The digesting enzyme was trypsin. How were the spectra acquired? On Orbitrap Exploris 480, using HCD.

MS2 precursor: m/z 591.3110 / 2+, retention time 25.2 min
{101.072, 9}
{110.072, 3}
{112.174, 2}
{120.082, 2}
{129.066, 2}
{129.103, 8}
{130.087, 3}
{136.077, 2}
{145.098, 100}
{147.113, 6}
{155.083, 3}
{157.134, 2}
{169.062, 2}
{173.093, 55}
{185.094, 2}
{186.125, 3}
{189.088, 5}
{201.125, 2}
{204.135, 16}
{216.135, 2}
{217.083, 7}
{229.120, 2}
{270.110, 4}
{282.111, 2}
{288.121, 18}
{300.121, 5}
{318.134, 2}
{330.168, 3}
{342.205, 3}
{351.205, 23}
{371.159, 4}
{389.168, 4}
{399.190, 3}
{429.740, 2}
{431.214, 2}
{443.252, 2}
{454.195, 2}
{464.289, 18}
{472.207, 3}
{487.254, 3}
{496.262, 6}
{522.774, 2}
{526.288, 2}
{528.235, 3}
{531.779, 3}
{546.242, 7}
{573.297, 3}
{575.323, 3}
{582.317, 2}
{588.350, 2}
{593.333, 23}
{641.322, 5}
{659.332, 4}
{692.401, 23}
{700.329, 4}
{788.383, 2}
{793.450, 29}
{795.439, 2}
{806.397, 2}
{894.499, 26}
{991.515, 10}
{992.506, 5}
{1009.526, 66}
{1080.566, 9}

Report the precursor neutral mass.
A neutral mass of 1180.607 Da follows from (m/z − 1.00728) × 2.

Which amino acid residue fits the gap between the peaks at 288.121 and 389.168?
Difference 101.047, in line with threonine (T) (residue mass 101.048).

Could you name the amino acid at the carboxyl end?
Residue: lysine (K).

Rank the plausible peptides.
TADTTVELFGK (0.99)

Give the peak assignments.
F immonium (120.082); y1-18 (129.103); y1-17 (130.087); a2 (145.098); y1 (147.113); b2-18 (155.083); b2 (173.093); y2-18 (186.125); int(DT-28) (189.088); int(TV) (201.125); y2 (204.135); int(DT) (217.083); int(VE) (229.120); b3-18 (270.110); b3 (288.121); int(DTT-18) (300.121); int(DTT) (318.134); int(TVE) (330.168); int(VEL) (342.205); y3 (351.205); b4-18 (371.159); b4 (389.168); int(TTVE) (431.214); int(TVEL) (443.252); y4 (464.289); b5-18 (472.207); y9-18^2 (496.262); y10-18^2 (531.779); y5-18 (575.323); y5 (593.333); y6 (692.401); y7 (793.450); y8 (894.499); y9-18 (991.515); y9-17 (992.506); y9 (1009.526); y10 (1080.566)

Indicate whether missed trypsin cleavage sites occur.
Count: 0.

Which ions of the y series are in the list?
y1, y2, y3, y4, y5, y6, y7, y8, y9 and y10.

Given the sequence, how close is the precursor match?
Compared with the calculated m/z (591.3061), the error amounts to +8.4 ppm.

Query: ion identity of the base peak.
m/z 145.098 is a2: the first 2 residues (TA), charge 1+, minus CO.